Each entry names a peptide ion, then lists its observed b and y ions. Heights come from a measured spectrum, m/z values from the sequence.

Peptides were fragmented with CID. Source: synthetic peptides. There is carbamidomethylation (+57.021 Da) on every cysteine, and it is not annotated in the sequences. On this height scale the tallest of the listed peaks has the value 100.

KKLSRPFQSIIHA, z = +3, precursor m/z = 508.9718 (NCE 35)
MZ: 698.907 RelativeIntensity: 100 assignment: y12²⁺ / MZ: 634.859 RelativeIntensity: 60 assignment: y11²⁺ / MZ: 649.901 RelativeIntensity: 58 assignment: b11²⁺
MZ: 593.359 RelativeIntensity: 10 assignment: b10²⁺ / MZ: 578.317 RelativeIntensity: 10 assignment: y10²⁺ / MZ: 227.114 RelativeIntensity: 9 assignment: y2
MZ: 227.145 RelativeIntensity: 9 assignment: y4²⁺ / MZ: 718.430 RelativeIntensity: 4 assignment: b12²⁺ / MZ: 668.373 RelativeIntensity: 2 assignment: y6
MZ: 340.198 RelativeIntensity: 2 assignment: y3 / MZ: 493.301 RelativeIntensity: 2 assignment: b8²⁺ / MZ: 257.197 RelativeIntensity: 1 assignment: b2
MZ: 429.271 RelativeIntensity: 1 assignment: b7²⁺ / MZ: 540.314 RelativeIntensity: 1 assignment: y5 / MZ: 857.536 RelativeIntensity: 1 assignment: b7
MZ: 912.494 RelativeIntensity: 1 assignment: y8 / MZ: 457.313 RelativeIntensity: 1 assignment: b4 / MZ: 710.467 RelativeIntensity: 1 assignment: b6
MZ: 229.160 RelativeIntensity: 1 assignment: b4²⁺ / MZ: 370.281 RelativeIntensity: 1 assignment: b3 / MZ: 307.211 RelativeIntensity: 1 assignment: b5²⁺
MZ: 613.414 RelativeIntensity: 1 assignment: b5 / MZ: 408.224 RelativeIntensity: 1 assignment: y7²⁺ / MZ: 536.817 RelativeIntensity: 1 assignment: b9²⁺
MZ: 534.801 RelativeIntensity: 1 assignment: y9²⁺ / MZ: 453.282 RelativeIntensity: 1 assignment: y4 / MZ: 815.441 RelativeIntensity: 1 assignment: y7
MZ: 1185.710 RelativeIntensity: 1 assignment: b10 / MZ: 1155.627 RelativeIntensity: 1 assignment: y10 / MZ: 1268.711 RelativeIntensity: 1 assignment: y11
MZ: 1068.595 RelativeIntensity: 1 assignment: y9 / MZ: 985.594 RelativeIntensity: 1 assignment: b8

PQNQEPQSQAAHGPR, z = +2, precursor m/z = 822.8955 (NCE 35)
MZ: 1048.528 RelativeIntensity: 100 assignment: y10 / MZ: 710.340 RelativeIntensity: 27 assignment: y13²⁺ / MZ: 597.263 RelativeIntensity: 23 assignment: b5
MZ: 1316.598 RelativeIntensity: 18 assignment: b12 / MZ: 1177.571 RelativeIntensity: 14 assignment: y11 / MZ: 466.252 RelativeIntensity: 13 assignment: y4
MZ: 329.193 RelativeIntensity: 11 assignment: y3 / MZ: 537.289 RelativeIntensity: 10 assignment: y5 / MZ: 608.326 RelativeIntensity: 9 assignment: y6
MZ: 1419.672 RelativeIntensity: 7 assignment: y13 / MZ: 736.385 RelativeIntensity: 5 assignment: y7 / MZ: 340.162 RelativeIntensity: 5 assignment: b3
MZ: 1179.539 RelativeIntensity: 5 assignment: b11 / MZ: 468.220 RelativeIntensity: 5 assignment: b4 / MZ: 951.476 RelativeIntensity: 4 assignment: y9
MZ: 1373.619 RelativeIntensity: 4 assignment: b13 / MZ: 1305.629 RelativeIntensity: 4 assignment: y12 / MZ: 524.768 RelativeIntensity: 3 assignment: y10²⁺
MZ: 1108.502 RelativeIntensity: 3 assignment: b10 / MZ: 774.369 RelativeIntensity: 2 assignment: y14²⁺ / MZ: 1037.465 RelativeIntensity: 2 assignment: b9
MZ: 694.315 RelativeIntensity: 2 assignment: b6 / MZ: 735.840 RelativeIntensity: 1 assignment: b14²⁺ / MZ: 272.172 RelativeIntensity: 1 assignment: y2
MZ: 653.318 RelativeIntensity: 1 assignment: y12²⁺ / MZ: 909.406 RelativeIntensity: 1 assignment: b8 / MZ: 1470.672 RelativeIntensity: 1 assignment: b14
MZ: 476.241 RelativeIntensity: 1 assignment: y9²⁺ / MZ: 368.696 RelativeIntensity: 1 assignment: y7²⁺ / MZ: 1547.731 RelativeIntensity: 1 assignment: y14

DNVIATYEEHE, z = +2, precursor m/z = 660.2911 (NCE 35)
MZ: 878.353 RelativeIntensity: 100 assignment: y7 / MZ: 991.437 RelativeIntensity: 67 assignment: y8 / MZ: 807.316 RelativeIntensity: 48 assignment: y6
MZ: 329.146 RelativeIntensity: 47 assignment: b3 / MZ: 586.765 RelativeIntensity: 32 assignment: b10²⁺ / MZ: 442.230 RelativeIntensity: 28 assignment: b4
MZ: 230.077 RelativeIntensity: 27 assignment: b2 / MZ: 706.268 RelativeIntensity: 26 assignment: y5 / MZ: 602.778 RelativeIntensity: 26 assignment: y10²⁺
MZ: 513.267 RelativeIntensity: 26 assignment: b5 / MZ: 543.205 RelativeIntensity: 18 assignment: y4 / MZ: 614.314 RelativeIntensity: 11 assignment: b6
MZ: 496.222 RelativeIntensity: 9 assignment: y8²⁺ / MZ: 1090.505 RelativeIntensity: 8 assignment: y9 / MZ: 414.162 RelativeIntensity: 8 assignment: y3
MZ: 545.756 RelativeIntensity: 6 assignment: y9²⁺ / MZ: 777.378 RelativeIntensity: 5 assignment: b7 / MZ: 1172.522 RelativeIntensity: 4 assignment: b10
MZ: 906.420 RelativeIntensity: 4 assignment: b8 / MZ: 285.119 RelativeIntensity: 3 assignment: y2 / MZ: 1035.463 RelativeIntensity: 2 assignment: b9
MZ: 404.161 RelativeIntensity: 1 assignment: y6²⁺ / MZ: 353.638 RelativeIntensity: 1 assignment: y5²⁺